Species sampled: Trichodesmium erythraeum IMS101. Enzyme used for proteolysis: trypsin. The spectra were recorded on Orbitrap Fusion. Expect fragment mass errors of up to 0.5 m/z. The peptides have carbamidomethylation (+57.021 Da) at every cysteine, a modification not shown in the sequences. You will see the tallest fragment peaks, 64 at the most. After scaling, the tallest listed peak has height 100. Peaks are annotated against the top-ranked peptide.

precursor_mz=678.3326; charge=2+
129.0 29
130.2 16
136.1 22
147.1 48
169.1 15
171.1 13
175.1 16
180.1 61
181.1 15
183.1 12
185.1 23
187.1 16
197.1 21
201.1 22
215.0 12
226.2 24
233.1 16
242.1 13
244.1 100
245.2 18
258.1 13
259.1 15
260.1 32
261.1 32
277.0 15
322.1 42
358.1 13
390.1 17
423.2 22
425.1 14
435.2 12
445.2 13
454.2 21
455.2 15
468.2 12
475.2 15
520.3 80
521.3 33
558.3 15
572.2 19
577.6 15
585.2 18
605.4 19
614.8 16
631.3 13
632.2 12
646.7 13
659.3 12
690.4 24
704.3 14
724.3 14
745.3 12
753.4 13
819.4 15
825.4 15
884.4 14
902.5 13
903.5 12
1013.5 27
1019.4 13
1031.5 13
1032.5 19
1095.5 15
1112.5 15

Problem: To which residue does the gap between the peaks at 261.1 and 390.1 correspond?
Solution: Gap 129.0: glutamate (E), residue mass 129.0.

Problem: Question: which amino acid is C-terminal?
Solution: K = lysine.

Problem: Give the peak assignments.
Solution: 147.1 -> y1 | 260.1 -> y2 | 423.2 -> y3 | 520.3 -> y4 | 690.4 -> y6 | 819.4 -> y7 | 1095.5 -> y9 | 261.1 -> b2 | 390.1 -> b3 | 129.0 -> y1-H2O | 242.1 -> y2-H2O | 233.1 -> a2 | 136.1 -> imm Y | 521.3 -> y4+i

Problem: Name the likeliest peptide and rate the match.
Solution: IM[+15.9949]EM[+15.9949]EGLPYLK
Assignment confidence: firm, 99%

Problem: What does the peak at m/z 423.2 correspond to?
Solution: At m/z 423.2 the ion is y3, which denotes the last 3 residues (YLK), charge 1+.